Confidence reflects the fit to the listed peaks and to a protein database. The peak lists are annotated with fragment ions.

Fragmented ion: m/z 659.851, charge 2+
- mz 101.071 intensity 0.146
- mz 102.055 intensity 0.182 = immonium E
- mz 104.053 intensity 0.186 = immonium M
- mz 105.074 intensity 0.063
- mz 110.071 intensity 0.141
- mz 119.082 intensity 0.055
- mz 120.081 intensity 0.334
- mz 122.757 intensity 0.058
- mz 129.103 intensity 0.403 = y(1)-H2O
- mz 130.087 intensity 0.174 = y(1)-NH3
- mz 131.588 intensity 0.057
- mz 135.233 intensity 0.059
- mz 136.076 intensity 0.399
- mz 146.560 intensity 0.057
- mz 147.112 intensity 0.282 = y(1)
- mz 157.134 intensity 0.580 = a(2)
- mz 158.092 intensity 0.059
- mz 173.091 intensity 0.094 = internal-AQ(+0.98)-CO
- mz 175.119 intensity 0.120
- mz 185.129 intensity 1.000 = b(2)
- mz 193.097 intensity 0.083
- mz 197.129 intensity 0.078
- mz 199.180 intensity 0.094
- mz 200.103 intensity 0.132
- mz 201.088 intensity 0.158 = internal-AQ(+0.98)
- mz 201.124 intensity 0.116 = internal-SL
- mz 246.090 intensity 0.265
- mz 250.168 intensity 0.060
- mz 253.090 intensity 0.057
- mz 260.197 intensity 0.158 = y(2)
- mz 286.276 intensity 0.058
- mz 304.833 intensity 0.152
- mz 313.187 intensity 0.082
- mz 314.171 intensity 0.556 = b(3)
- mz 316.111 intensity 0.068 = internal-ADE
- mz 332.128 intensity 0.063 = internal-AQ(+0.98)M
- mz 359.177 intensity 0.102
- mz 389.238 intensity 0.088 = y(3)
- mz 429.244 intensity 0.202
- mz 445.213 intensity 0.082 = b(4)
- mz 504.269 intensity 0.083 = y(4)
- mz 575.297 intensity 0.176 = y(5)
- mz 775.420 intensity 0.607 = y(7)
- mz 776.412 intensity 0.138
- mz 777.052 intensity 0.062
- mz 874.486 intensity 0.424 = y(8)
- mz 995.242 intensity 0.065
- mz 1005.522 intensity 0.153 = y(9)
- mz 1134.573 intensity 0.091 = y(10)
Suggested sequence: LAQ(+0.98)MVSLADEIK
Conf.: 99%
Molecular formula: C57H99N13O20S
Share of listed intensity explained: 64%
Bond coverage: 9 of 11
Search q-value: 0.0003
Protein match: Glycine--tRNA ligase beta subunit (glyS, P54381)
Measured neutral mass: 1317.687 Da
Order not shown by the fragments: L1-A2, S6-L7

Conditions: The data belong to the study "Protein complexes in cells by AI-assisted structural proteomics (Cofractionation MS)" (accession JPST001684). The sample was obtained from Bacillus subtilis subsp. subtilis str. 168. Recorded for this sample: strain: 168. The protease used was trypsin. The instrument used was Q Exactive.